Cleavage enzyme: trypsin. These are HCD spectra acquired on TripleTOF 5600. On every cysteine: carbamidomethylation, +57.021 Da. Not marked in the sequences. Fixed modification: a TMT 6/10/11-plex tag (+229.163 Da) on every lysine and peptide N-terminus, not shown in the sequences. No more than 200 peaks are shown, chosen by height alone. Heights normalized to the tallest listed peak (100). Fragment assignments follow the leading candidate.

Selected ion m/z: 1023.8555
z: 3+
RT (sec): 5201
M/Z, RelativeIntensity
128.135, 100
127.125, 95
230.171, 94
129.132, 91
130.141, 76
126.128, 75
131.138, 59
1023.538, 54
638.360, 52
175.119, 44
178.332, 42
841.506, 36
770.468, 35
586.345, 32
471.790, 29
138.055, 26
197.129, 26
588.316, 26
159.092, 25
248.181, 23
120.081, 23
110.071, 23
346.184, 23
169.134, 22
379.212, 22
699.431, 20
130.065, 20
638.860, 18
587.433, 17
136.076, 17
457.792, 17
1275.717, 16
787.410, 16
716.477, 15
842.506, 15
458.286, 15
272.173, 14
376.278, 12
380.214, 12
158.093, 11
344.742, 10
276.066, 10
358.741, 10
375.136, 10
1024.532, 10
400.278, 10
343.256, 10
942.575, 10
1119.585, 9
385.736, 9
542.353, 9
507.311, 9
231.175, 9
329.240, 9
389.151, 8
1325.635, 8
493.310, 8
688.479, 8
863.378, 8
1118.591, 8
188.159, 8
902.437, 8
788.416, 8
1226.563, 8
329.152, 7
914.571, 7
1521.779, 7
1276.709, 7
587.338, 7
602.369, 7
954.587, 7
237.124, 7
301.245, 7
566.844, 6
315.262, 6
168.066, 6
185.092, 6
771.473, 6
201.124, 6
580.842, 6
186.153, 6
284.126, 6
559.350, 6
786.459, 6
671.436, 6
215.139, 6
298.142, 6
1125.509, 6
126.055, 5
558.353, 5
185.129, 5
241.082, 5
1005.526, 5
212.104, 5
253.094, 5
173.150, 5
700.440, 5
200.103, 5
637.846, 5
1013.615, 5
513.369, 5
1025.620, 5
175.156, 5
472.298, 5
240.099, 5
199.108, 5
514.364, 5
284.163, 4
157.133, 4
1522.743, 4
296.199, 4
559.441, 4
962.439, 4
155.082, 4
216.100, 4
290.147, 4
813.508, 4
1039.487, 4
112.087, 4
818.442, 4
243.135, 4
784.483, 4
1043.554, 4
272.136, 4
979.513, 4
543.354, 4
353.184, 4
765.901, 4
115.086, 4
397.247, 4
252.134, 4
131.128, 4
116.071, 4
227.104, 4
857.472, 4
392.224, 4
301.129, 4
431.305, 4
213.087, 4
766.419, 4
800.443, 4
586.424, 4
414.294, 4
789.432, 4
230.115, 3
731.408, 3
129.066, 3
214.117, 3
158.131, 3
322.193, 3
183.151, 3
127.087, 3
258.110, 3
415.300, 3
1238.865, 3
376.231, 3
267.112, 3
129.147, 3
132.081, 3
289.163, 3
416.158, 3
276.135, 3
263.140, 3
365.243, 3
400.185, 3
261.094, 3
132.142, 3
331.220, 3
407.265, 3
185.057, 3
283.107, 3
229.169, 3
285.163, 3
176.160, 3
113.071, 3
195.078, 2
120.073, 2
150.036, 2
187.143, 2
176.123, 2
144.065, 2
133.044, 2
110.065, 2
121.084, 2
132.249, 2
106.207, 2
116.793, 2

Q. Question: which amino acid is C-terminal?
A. Arginine, i.e. R.

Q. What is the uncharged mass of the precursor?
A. The calculation (m/z − 1.00728) × 3 returns 3068.545 Da.

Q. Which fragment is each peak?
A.
mz,ion
112.09,imm(R-17)
120.08,imm(F)
121.08,imm(F) iso1
126.13,reporter
127.13,reporter
128.14,reporter
129.13,reporter
130.14,reporter
131.14,reporter
132.14,reporter iso1
133.04,imm(C(cam))
136.08,imm(Y)
158.09,y1-17
159.09,imm(W)
175.12,y1
176.12,y1 iso1
230.17,cleaved tag
231.18,cleaved tag iso1
272.14,y2-17
284.16,internal SPV
289.16,y2
296.20,internal PVV
298.14,internal PEA
329.15,y3-17
346.18,y3
358.74,b2^2
375.14,internal VCD
389.15,internal DWS
397.25,internal PVVT
407.27,b3^2
471.79,b4^2
507.31,b5^2
559.44,a1
580.84,b6^2
587.43,b1
588.32,y5
638.36,b7^2
638.86,b7^2 iso1
688.48,a2
716.48,b2
731.41,b8^2
765.90,b9-18^2
863.38,y7
942.58,b4
962.44,y8
1013.62,b5
1125.51,y9
1226.56,y10
1275.72,b7
1325.64,y11
1521.78,y13

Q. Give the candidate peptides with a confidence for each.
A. KEPEAFDWSPVVTYVCDLEGNR
Est. probability: 0.99
Probable co-eluting peptide: VEQIAAIAQELNELDYHDAVNVNDR, 3+, precursor 1023.52. Ions: y2 290.15, b2 458.29, b3 586.35, b4 699.43, b5 770.47, y7 787.41, b6 841.51, y8 902.44, b7 954.59